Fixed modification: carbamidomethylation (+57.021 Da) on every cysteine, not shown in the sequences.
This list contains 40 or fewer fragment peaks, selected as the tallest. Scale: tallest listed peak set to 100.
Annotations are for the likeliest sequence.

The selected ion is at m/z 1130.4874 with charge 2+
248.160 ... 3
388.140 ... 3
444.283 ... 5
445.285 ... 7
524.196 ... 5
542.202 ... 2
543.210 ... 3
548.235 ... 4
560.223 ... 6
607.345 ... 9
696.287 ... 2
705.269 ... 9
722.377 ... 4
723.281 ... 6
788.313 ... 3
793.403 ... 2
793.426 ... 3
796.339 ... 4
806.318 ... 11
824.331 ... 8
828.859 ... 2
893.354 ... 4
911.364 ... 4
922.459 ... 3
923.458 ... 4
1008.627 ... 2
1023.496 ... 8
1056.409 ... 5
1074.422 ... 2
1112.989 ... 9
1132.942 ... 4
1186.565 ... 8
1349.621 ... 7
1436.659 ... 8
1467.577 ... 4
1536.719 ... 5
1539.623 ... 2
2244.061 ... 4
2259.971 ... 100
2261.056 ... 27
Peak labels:
248.160: y2
388.140: b3
444.283: y4
542.202: b5-18
560.223: b5
607.345: y5
705.269: b6-18
722.377: y6
723.281: b6
793.403: y7
796.339: a7
806.318: b7-18
824.331: b7
893.354: b8-18
911.364: b8
922.459: y8
923.458: y8+i
1023.496: y9
1056.409: b9-18
1074.422: b9
1186.565: y10
1349.621: y11
1436.659: y12
1467.577: b12
2259.971: prec
Hits: {"EEETAYTSYYTEADYPVTK": 0.99}
Mods: none | Formula: C101H142N20O39 | Monoisotopic mass: 2258.9743 Da | Neutral mass: 2258.960 Da | Residues the ladder does not order: T4-A5, P16-V17, T18-K19

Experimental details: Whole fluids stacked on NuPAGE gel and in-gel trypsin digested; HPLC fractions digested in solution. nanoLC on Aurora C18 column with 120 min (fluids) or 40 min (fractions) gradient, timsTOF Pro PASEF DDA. Digestion: trypsin. The spectra were recorded on timsTOF Pro.